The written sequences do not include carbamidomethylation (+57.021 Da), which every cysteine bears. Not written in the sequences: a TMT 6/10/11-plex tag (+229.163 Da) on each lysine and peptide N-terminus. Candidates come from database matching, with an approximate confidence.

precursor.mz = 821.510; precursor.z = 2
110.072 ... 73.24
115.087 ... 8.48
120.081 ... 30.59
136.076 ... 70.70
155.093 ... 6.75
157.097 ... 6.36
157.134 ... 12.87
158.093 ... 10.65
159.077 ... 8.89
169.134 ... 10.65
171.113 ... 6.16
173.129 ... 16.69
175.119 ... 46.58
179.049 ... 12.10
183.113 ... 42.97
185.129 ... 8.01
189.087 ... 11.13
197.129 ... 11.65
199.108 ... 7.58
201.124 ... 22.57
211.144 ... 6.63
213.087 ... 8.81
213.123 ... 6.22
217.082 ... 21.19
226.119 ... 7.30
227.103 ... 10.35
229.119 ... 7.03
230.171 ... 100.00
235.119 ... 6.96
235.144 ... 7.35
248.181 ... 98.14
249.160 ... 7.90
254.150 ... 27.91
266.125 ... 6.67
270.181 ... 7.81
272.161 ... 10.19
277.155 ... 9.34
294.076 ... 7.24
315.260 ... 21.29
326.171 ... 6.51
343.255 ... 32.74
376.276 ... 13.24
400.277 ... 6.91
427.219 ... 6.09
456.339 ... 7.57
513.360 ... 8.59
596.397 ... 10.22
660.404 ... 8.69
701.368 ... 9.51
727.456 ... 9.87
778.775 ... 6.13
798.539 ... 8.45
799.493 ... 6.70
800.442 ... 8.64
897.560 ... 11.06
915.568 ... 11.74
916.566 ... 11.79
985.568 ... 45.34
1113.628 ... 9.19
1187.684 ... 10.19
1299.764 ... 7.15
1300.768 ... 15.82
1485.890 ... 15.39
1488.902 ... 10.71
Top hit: ILGVDAVIIGSVTR, strong
PTMs: only the fixed ones
Monoisotopic mass: 1641.0028 Da
Matched intensity: 25%
Bond coverage: 6 of 13
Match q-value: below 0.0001
Order taken from the database: V4-D5, A6-V7, I8-T13
Peak identities:
175.12	y1
915.57	y9
1299.76	y13
343.26	b1
456.34	b2
513.36	b3
727.46	b5
897.56	b7
158.09	y1-17
315.26	a1
230.17	tag ion
916.57	y9 isotope

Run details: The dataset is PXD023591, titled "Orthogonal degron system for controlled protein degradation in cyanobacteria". Source organism: Synechococcus elongatus PCC 7942 = FACHB-805. Sample details: strain: PCC 7942; method: TMT labelling, nanoLC-MS/MS Q Exactive HF-X, HCD DDA; mixed conditions: uninduced, 2 h induced, 4 h induced degron system (3 replicates each). Protease for the digest: trypsin.